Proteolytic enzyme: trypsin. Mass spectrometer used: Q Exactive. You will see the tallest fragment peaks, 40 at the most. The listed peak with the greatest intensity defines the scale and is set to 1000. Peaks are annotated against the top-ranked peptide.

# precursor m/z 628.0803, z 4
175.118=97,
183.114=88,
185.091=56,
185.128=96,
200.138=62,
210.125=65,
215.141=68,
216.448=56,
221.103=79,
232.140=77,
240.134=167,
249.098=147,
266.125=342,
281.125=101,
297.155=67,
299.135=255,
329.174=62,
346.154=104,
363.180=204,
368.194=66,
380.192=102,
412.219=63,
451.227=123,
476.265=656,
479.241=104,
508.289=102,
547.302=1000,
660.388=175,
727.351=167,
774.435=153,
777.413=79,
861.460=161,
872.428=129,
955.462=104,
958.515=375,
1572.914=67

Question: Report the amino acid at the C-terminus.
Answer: Arginine (R).

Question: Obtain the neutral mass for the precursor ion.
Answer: 2508.292 Da, found by subtracting 1.00728 from the m/z and multiplying the difference by 4.

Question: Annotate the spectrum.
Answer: {"175.118": "y1", "232.140": "y2", "363.180": "y3", "476.265": "y4", "547.302": "y5", "660.388": "y6", "774.435": "y7", "861.460": "y8", "958.515": "y9", "266.125": "b2", "479.241": "b4", "727.351": "b6", "955.462": "b8", "346.154": "y3-17", "249.098": "b2-17", "185.091": "internal-PS", "185.128": "internal-LA", "240.134": "internal-PAA", "281.125": "internal-PSN-18", "297.155": "internal-PAAG", "299.135": "internal-PSN", "412.219": "internal-PSNL"}

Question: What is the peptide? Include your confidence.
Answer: HQVNTFVEKPAAGTAPSNLAIMGR
Certainty: 99%

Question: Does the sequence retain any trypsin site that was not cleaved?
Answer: None present.

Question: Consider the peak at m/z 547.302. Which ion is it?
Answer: What appears at m/z 547.302 is y5, namely the last 5 residues (AIMGR), charge 1+.

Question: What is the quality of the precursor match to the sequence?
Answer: The m/z should be 628.0800 in theory, so the error is +0.5 ppm.